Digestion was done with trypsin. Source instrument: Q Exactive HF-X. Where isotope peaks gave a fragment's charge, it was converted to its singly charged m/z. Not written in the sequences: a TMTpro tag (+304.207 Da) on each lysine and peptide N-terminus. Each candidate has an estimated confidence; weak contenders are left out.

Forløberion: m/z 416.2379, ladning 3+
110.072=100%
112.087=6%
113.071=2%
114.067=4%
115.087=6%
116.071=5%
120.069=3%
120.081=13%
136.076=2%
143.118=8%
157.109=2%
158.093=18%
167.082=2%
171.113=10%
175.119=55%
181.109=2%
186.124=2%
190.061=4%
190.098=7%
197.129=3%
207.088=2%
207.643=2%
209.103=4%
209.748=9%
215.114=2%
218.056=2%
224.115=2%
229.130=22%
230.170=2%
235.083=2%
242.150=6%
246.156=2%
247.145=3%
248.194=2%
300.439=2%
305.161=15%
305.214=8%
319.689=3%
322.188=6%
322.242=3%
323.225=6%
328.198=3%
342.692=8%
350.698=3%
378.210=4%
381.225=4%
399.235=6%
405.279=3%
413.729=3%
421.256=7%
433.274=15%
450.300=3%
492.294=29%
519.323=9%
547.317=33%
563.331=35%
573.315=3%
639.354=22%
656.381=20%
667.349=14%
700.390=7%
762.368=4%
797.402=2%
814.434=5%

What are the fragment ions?
imm H (110.072) | imm R-NH3 (112.087) | imm F (120.081) | int(AV-CO) (143.118) | y1-H2O (157.109) | y1-NH3 (158.093) | int(AV) (171.113) | y1 (175.119) | int(HA-CO) (181.109) | int(HA) (209.103) | int(AAV) (242.150) | int(VF) (247.145) | y2-NH3 (305.161) | cleaved tag (305.214) | y2 (322.188) | b3(2+) (342.692) | y6(2+) (350.698) | b4(2+) (378.210) | a1 (405.279) | b5(2+) (413.729) | y3 (421.256) | b1 (433.274) | y4 (492.294) | a2 (519.323) | b2 (547.317) | y5 (563.331) | a3 (656.381) | b3-NH3 (667.349) | y6 (700.390) | y7-NH3 (797.402) | y7 (814.434)

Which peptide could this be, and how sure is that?
QNHAAVFR [confident, 99%]

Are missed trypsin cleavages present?
No.

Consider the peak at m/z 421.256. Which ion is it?
The peak at m/z 421.256 is y3: the last 3 residues (VFR), charge 1+.

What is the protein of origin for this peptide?
Succinate dehydrogenase [ubiquinone] flavoprotein subunit, mitochondrial (SDHA, P31040), residues 520 to 527.